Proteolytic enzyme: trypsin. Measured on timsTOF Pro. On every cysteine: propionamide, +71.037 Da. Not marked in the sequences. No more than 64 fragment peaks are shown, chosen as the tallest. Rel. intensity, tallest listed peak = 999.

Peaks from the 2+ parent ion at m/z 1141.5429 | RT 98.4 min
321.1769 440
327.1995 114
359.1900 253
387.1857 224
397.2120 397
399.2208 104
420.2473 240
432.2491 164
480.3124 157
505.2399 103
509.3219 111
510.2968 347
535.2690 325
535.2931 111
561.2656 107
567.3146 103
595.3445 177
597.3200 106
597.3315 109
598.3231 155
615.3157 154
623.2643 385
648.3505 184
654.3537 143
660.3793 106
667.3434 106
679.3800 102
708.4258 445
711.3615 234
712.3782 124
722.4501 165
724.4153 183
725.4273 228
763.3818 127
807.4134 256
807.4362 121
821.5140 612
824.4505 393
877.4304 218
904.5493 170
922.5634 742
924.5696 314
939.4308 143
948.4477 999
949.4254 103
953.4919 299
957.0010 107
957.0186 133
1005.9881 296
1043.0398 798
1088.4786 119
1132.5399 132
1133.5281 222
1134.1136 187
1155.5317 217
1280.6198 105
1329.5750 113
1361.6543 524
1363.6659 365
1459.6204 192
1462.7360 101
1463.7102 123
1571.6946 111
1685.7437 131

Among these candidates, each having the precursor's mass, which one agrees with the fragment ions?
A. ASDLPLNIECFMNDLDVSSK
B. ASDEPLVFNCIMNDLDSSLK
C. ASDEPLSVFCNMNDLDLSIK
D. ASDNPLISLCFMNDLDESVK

It's A: ASDLPLNIECFMNDLDVSSK. Matched fragment ions of the b and y series: 16 for A, 0 for B, 0 for C and 2 for D.

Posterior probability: 0.99
Peak annotations: 321.1769 [y3+]; 359.1900 [a4+]; 387.1857 [b4+]; 420.2473 [y4+]; 535.2690 [y5+]; 567.3146 [internal PLNIE]; 597.3200 [b6+]; 648.3505 [y6+]; 711.3615 [b7+]; 763.3818 [y7+]; 807.4134 [b8-NH3+]; 824.4505 [b8+]; 877.4304 [y8+]; 939.4308 [y16-H2O++]; 948.4477 [y16++]; 953.4919 [b9+]; 1132.5399 [prec-H2O++]; 1155.5317 [y10+]; 1329.5750 [y11+]; 1571.6946 [y13+]; 1685.7437 [y14+]